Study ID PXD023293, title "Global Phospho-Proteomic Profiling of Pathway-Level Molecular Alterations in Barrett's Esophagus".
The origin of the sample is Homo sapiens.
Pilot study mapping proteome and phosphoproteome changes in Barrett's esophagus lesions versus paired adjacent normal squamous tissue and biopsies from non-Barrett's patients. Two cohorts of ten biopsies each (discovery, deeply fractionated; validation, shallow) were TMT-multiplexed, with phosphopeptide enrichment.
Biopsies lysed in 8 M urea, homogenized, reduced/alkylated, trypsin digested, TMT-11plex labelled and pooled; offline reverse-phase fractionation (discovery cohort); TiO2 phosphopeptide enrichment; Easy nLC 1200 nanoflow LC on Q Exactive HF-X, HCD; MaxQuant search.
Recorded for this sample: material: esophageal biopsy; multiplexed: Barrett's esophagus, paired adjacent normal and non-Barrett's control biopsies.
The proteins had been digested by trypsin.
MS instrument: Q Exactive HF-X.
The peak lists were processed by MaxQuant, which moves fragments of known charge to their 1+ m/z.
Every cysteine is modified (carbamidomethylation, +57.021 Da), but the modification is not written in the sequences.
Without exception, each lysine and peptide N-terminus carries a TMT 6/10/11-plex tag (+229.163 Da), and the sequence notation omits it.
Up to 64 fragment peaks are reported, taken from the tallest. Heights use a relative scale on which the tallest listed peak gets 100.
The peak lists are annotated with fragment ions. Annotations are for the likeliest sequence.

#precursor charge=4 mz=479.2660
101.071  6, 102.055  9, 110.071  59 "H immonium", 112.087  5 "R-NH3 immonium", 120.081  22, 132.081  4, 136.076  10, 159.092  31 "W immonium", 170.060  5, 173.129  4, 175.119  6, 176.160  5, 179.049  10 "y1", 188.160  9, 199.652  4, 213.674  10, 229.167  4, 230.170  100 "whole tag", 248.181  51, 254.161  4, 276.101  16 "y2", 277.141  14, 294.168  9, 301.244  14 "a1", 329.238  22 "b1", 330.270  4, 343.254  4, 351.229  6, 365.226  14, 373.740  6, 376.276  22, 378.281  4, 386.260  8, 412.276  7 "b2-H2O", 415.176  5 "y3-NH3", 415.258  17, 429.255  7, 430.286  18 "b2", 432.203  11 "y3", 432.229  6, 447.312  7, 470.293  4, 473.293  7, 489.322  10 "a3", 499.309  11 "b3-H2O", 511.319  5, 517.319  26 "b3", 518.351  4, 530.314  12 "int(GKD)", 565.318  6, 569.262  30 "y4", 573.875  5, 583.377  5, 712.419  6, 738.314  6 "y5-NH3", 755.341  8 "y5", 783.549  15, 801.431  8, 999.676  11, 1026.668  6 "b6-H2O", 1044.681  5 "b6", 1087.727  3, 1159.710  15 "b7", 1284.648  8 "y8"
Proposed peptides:
* VTSLGKDWHRPC (confident, 99%)
Chemical formula: C79[13C]8H138N22[15N]2O22S
Calculated mass: 1913.0347 Da
Precursor mass error: +0.1 ppm
Backbone bonds with an ion: 10 of 11
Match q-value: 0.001
Cleavage: one end was not made by the enzyme
Order not shown by the fragments: G5-K6